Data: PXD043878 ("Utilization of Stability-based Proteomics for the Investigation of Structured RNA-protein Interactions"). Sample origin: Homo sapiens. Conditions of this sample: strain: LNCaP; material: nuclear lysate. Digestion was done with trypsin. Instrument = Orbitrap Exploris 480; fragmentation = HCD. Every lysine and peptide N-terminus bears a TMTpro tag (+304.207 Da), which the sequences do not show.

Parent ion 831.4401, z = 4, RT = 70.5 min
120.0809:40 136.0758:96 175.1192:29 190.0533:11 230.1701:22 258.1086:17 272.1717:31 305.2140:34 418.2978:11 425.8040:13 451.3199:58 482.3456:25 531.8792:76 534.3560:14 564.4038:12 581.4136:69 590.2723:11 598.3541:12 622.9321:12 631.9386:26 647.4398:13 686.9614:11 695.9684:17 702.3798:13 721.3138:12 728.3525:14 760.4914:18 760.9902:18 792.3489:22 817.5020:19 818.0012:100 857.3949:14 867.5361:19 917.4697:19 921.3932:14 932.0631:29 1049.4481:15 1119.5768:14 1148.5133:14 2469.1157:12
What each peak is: y1 +R (175.1192), b1 +I (418.2978), b2++ +K (425.8040), b3++ +L (482.3456), b4++ +V (531.8792), b5++ +V (581.4136), b6++ +T (631.9386), b7++ +Q (695.9684), b8++ +E (760.4914), b9++ +D (818.0012), b10++ +V (867.5361), b11++ +E (932.0631), y6-CH4SO (721.3138), y7-CH4SO (792.3489), y8-CH4SO (921.3932), y9-CH4SO (1049.4481), b6-H2O++ (622.9321), b7-H2O++ (686.9614), int QE (258.1086), imm. Y (136.0758), tag ion (305.2140), b8++ 13C (760.9902)
First choice: IKLVVTQEDVELAYQEAM(ox)MNM(ox)AR
Match confidence: 35%
Could also be: IKLVVTQEDVELAYQEAM(ox)M(ox)NMAR 35%; IKLVVTQEDVELAYQEAMM(ox)NM(ox)AR 25%
From protein: Selenide, water dikinase 1 (SEPHS1, P49903)
Protein's organism: Homo sapiens
Observed mass: 3321.731 Da